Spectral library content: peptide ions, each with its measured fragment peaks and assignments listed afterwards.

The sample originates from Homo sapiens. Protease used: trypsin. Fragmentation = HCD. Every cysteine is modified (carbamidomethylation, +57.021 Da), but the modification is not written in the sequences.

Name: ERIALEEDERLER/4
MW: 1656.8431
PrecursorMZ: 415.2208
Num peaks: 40
101.071 9
102.056 48 a1
110.072 14
120.082 28
129.103 19
130.051 11
130.087 12
136.076 49
147.113 17
166.054 38
175.120 49 y1
199.181 10
215.139 12
241.083 14
247.109 34
269.124 17 b2-17
279.138 10
286.152 24 b2
287.179 22 y4^2
288.204 10
342.694 15 y5-18^2
351.700 95 y5^2
381.225 10 b3-18
399.236 19 b3
403.163 10
409.214 31 y6^2
417.246 11 y3
442.277 19 a4
444.225 10
452.265 29 b4-18
464.730 16 y7-18^2
470.274 84 b4
473.734 67 y7^2
520.243 12
529.250 74 y8-18^2
538.256 100 y8^2
555.365 13 a5
575.321 13
583.358 22 b5
594.799 29 y9^2
Estimated confidence: 99%

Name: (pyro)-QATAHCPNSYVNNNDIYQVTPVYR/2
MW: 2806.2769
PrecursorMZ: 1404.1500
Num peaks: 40
110.071 43 Imm-H
175.119 17 y1
284.124 11 b3
298.097 14 internal HC
321.156 8 y2-17
338.182 11 y2
464.224 85 a5
492.219 100 b5
509.244 41
517.276 14 y4-17
534.302 67 y4
561.238 7
624.254 70 a6
635.223 7 b6-17
635.348 38 y5
652.249 83 b6
734.416 13 y6
818.320 7
862.477 17 y7
863.346 13 b8
950.372 11 b9
1025.536 23 y8
1095.417 14 b10-18
1113.428 12 b10
1138.622 37 y9
1207.175 7
1207.542 7
1207.815 7
1212.495 12 b11
1367.679 9 y11
1395.620 7 p-17^2
1481.719 7 y12
1595.767 26 y13
1648.495 7
1669.637 7 b15
1694.837 22 y14
1695.813 9
1767.021 7
1857.880 11 y15
1944.908 11 y16
Estimated confidence: 99%